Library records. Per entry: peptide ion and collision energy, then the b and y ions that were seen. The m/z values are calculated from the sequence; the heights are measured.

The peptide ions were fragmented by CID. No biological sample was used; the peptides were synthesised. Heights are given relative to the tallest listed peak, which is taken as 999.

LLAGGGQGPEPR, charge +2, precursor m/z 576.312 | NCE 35
175.119	16	y1
227.175	232	b2
272.172	284	y2
298.213	117	b3
342.177	2	y6++
355.234	26	b4
399.199	23	y8++
401.214	13	y3
412.255	38	b5
427.709	45	y9++
463.228	999	y10++
469.277	19	b6
498.267	150	y4
519.770	152	y11++
555.289	356	y5
597.336	110	b7
654.357	80	b8
683.347	58	y6
740.369	100	y7
751.410	5	b9
797.390	143	y8
854.411	410	y9
880.452	265	b10
925.449	780	y10
977.505	9	b11
1038.533	14	y11

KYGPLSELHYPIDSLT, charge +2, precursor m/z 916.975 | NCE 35
292.166	10	b2
320.182	2	y3
349.187	7	b3
435.209	5	y4
446.240	6	b4
473.237	4	y8++
513.274	21	b9++
548.293	8	y5
559.324	23	b5
594.301	4	y10++
594.806	66	b10++
637.817	9	y11++
643.332	52	b11++
645.345	268	y6
646.356	84	b6
694.359	12	y12++
699.874	177	b12++
757.388	551	b13++
771.396	45	y14++
775.398	89	b7
800.904	241	b14++
808.409	217	y7
852.928	68	y15++
857.446	999	b15++
888.483	141	b8
945.468	97	y8
1025.542	344	b9
1058.552	68	y9
1187.594	38	y10
1188.605	885	b10
1274.626	42	y11
1285.658	16	b11
1387.710	8	y12
1398.742	37	b12
1484.763	32	y13
1513.769	16	b13
1541.785	64	y14
1600.801	5	b14
1704.848	26	y15
1713.885	1	b15

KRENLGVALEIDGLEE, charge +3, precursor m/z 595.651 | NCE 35
277.103	37	y2
285.203	2	b2
390.187	5	y3
399.235	25	b7++
414.246	2	b3
434.754	13	b8++
447.209	9	y4
491.296	33	b9++
528.289	12	b4
555.817	24	b10++
562.235	22	y5
612.359	59	b11++
641.373	3	b5
669.872	43	b12++
675.320	13	y6
698.383	121	b13++
698.394	121	b6
754.925	563	b14++
797.463	3	b7
804.362	16	y7
819.446	999	b15++
828.926	16	y15++
868.500	1	b8
917.446	4	y8
981.584	2	b9
988.483	7	y9
1087.552	1	y10
1110.627	1	b10
1144.573	1	y11
1257.657	1	y12
1371.700	1	y13
1395.759	1	b13

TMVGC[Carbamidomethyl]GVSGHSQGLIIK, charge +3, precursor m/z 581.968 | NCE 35
187.144	1	y3++
233.095	178	b2
260.197	3	y2
272.197	3	y5++
332.164	51	b3
373.281	4	y3
379.742	1	y7++
389.185	8	b4
448.272	5	y8++
476.782	23	y9++
486.365	3	y4
493.713	5	b10++
520.298	68	y10++
537.229	5	b11++
543.386	8	y5
549.216	7	b5
569.833	28	y11++
598.343	49	y12++
601.258	2	b12++
606.237	2	b6
629.769	1	b13++
671.445	5	y6
678.359	83	y13++
686.311	3	b14++
705.306	10	b7
706.869	410	y14++
742.853	7	b15++
756.404	999	y15++
792.338	3	b8
799.395	7	b16++
821.924	30	y16++
849.359	1	b9
895.536	2	y8
952.557	3	y9
986.418	1	b10
1039.589	9	y10
1195.679	1	y12
1355.710	1	y13
1371.614	1	b14

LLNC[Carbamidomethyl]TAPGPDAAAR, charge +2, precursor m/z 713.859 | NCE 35
227.175	5	b2
246.156	9	y2
317.193	7	y3
329.169	1	y7++
341.218	18	b3
377.696	4	y8++
388.230	24	y4
413.214	4	y9++
501.249	17	b4
503.257	2	y5
600.775	92	y12++
602.297	32	b5
657.317	76	y13++
657.331	76	y7
673.334	234	b6
754.384	999	y8
770.387	7	b7
825.421	162	y9
827.408	13	b8
924.461	1	b9
926.469	92	y10
1039.488	12	b10
1086.500	44	y11
1110.525	7	b11
1181.562	12	b12
1200.543	22	y12
1252.599	13	b13
1313.627	1	y13

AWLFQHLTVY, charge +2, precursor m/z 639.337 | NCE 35
182.081	47	y1
258.124	205	b2
281.150	322	y2
371.208	112	b3
380.703	1	y6++
382.197	31	y3
392.200	1	b6++
448.742	12	b7++
495.281	36	y4
499.266	215	b8++
510.779	51	y8++
518.276	52	b4
548.801	806	b9++
603.819	30	y9++
632.340	21	y5
646.335	18	b5
760.399	81	y6
783.394	64	b6
896.478	165	b7
907.467	342	y7
997.525	999	b8
1020.551	363	y8
1096.594	677	b9
1206.631	1	y9

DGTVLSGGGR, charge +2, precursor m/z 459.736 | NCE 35
173.056	17	b2
175.119	9	y1
217.111	1	y5++
232.140	16	y2
274.103	234	b3
289.162	76	y3
323.188	8	y7++
346.183	486	y4
373.172	328	b4
373.711	101	y8++
402.222	17	y9++
433.215	743	y5
486.256	371	b5
546.299	999	y6
573.288	247	b6
630.309	43	b7
645.368	354	y7
687.331	11	b8
744.352	8	b9
746.416	15	y8
803.437	1	y9

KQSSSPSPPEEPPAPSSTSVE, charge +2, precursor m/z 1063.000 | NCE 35
334.161	1	y3
344.193	4	b3
431.225	8	b4
435.209	5	y4
513.249	4	b10++
518.257	36	b5
522.241	5	y5
609.273	3	y6
615.310	9	b6
626.296	2	b12++
702.342	241	b7
706.325	304	y7
710.341	3	b14++
758.868	6	b15++
777.362	17	y8
799.394	23	b8
802.384	13	b16++
845.900	4	b17++
874.415	45	y9
896.423	68	b18++
896.447	68	b9
939.939	87	b19++
971.468	999	y10
989.474	337	b20++
1025.490	94	b10
1100.511	50	y11
1154.532	750	b11
1229.553	6	y12
1251.585	32	b12
1326.606	35	y13
1348.638	10	b13
1419.675	401	b14
1423.659	325	y14
1510.691	7	y15
1516.728	9	b15
1603.760	14	b16
1607.744	81	y16
1690.792	10	b17
1694.776	20	y17
1781.808	6	y18
1791.840	4	b18
1868.840	9	y19
1878.872	1	b19
1996.898	1	y20